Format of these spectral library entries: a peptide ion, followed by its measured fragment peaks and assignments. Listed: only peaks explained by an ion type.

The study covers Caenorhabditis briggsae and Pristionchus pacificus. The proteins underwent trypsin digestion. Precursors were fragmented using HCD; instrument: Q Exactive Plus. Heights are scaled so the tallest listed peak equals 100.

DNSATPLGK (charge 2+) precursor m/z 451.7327
70.066/6 P immonium
84.081/13 K-NH3 immonium
86.097/43 L/I immonium
87.056/7 N immonium
88.040/55 a1
129.103/17 y1-H2O
130.086/8 y1-NH3
147.112/13 y1
159.076/5 SA internal
183.149/6 PL-CO internal
186.124/5 y2-H2O
202.082/30 a2
204.135/54 y2
211.144/5 PL internal
212.066/27 b2-H2O
213.050/36 b2-NH3
230.077/85 b2
268.164/6 PLG internal
299.099/21 b3-H2O
300.083/10 b3-NH3
317.109/12 b3
317.218/11 y3
328.192/39 y7-H2O 2+
371.120/8 b4-NH3
385.213/8 y8-H2O 2+
385.709/7 y8-NH3 2+
414.271/100 y4
442.725/13 parent-H2O 2+
497.308/7 y5-H2O
515.319/73 y5
586.357/31 y6
655.378/12 y7-H2O
673.388/79 y7
Confidence: 0.99

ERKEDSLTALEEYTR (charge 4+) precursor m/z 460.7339
136.076/38 Y immonium
173.093/7 TA internal
173.129/9 SL-CO internal
175.119/41 y1
201.124/7 SL internal
215.139/7 LT internal
220.119/9 y3 2+
243.134/7 LE internal
259.140/9 y2-NH3
276.167/44 y2
420.714/6 b7-H2O 2+
429.719/7 b7 2+
439.230/86 y3
456.234/7 parent-H2O 4+
471.238/22 b8-H2O 2+
480.247/13 b8 2+
506.757/64 b9-H2O 2+
515.762/57 b9 2+
550.261/19 y4-H2O
563.299/12 b10-H2O 2+
568.273/100 y4
572.304/17 b10 2+
636.828/6 b11 2+
658.316/8 b5
679.302/39 y5-H2O
697.316/61 y5
858.431/7 b7
1030.518/11 b9
Confidence: 0.99

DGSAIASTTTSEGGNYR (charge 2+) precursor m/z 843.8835
157.134/4 AI-CO internal
175.119/4 y1
185.129/5 AI internal
242.077/16 b3-H2O
260.088/16 b3
313.114/47 b4-H2O
329.183/4 GSAI internal
331.125/66 b4
416.214/20 a5
426.199/8 b5-H2O
444.209/26 b5
487.253/9 a6
497.235/10 b6-H2O
509.246/6 y4
515.247/18 b6
566.270/19 y5
584.270/5 b7-H2O
602.282/6 b7
678.819/5 y13 2+
695.306/13 y6
782.344/21 y7
883.390/26 y8
984.438/35 y9
1085.487/34 y10
1154.509/4 y11-H2O
1172.521/80 y11
1243.556/100 y12
1356.637/16 y13
Confidence: 0.99